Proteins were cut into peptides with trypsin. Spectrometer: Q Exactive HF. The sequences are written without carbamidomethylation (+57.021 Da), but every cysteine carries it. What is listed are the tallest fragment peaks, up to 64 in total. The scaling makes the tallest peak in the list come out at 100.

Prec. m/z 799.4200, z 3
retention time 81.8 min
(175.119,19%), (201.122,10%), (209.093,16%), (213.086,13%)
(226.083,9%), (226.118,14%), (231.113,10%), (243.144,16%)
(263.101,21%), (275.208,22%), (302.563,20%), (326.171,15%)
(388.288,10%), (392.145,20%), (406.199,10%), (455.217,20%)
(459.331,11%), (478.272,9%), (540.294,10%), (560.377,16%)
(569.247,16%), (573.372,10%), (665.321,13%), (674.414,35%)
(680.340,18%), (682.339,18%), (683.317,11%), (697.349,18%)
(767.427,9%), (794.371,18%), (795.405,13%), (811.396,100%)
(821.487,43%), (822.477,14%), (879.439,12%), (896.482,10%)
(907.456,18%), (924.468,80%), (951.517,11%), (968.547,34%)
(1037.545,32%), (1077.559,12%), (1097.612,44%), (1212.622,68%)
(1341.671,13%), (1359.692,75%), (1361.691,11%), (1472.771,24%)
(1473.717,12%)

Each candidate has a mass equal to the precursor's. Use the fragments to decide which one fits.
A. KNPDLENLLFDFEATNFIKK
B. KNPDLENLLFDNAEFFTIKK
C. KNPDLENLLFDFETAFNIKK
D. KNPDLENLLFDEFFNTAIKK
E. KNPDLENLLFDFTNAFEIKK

D. b and y ions matched in the spectrum: 16 for A, 15 for B, 16 for C, 20 for D and 15 for E.

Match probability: 99%
Fragment assignments: int(PD) = 213.09; b2-NH3 = 226.12; b2 = 243.14; int(FD) = 263.10; y2 = 275.21; int(PDL) = 326.17; y3 = 388.29; int(FDE) = 392.15; b7++ = 406.20; b4 = 455.22; y4 = 459.33; y9-H2O++ = 540.29; y5 = 560.38; y6 = 674.41; y11++ = 680.34; int(PDLENL) = 682.34; b6 = 697.35; b7-NH3 = 794.37; b7 = 811.40; y7 = 821.49; a8 = 896.48; b8-NH3 = 907.46; b8 = 924.47; y8-NH3 = 951.52; y8 = 968.55; b9 = 1037.55; y18++ = 1077.56; y9 = 1097.61; y10 = 1212.62; y11-H2O = 1341.67; y11 = 1359.69; y12 = 1472.77